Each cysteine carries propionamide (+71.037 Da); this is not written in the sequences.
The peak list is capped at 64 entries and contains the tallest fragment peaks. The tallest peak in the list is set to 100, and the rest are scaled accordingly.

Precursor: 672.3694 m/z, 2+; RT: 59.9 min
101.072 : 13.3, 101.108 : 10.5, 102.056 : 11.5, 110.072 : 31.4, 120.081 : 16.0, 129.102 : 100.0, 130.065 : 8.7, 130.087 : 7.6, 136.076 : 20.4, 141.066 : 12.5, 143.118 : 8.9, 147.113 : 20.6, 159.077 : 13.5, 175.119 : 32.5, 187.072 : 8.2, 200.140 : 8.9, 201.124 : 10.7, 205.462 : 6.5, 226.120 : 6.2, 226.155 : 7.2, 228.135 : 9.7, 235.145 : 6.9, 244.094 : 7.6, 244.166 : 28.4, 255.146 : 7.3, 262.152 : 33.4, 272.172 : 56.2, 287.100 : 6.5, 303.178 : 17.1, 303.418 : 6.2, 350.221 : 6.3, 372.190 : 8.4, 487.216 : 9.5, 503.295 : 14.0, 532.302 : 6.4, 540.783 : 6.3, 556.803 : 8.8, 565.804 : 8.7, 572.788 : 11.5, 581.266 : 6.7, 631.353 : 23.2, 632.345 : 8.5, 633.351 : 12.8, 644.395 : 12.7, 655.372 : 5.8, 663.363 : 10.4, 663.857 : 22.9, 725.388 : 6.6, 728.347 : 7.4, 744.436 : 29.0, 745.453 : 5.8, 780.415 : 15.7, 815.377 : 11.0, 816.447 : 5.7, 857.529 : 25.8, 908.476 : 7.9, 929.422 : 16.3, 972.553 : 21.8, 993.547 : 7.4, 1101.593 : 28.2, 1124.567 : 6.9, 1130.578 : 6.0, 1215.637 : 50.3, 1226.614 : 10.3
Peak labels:
175.119: y1
303.178: y2
503.295: y4
631.353: y5
744.436: y6
857.529: y7
972.553: y8
1101.593: y9
1215.637: y10
372.190: b3
487.216: b4
226.120: b2-NH3
101.108: a1
663.363: parent-H2O²⁺
663.857: parent-NH3²⁺
101.072: immonium Q
102.056: immonium E
Proposed peptides:
1. KNEDLLQSIQR (confidence 0.99)
Elemental formula: C56H98N18O20 | Monoisotopic mass: 1342.7205 Da | Matched intensity: 34% | Bond coverage: 9 of 10 | Precursor neutral mass: 1342.724 Da | Stretches of unproven order: S8-I9

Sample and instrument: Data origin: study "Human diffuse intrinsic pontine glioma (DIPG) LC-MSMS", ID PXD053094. The sample analysed here came from Homo sapiens. Recorded for this sample: material: anti-Flag immunoprecipitate from whole-cell lysate; extract: Flag affinity pull-down, SDS-PAGE gel bands. Enzyme: trypsin. Spectra were recorded on Q Exactive HF using HCD fragmentation.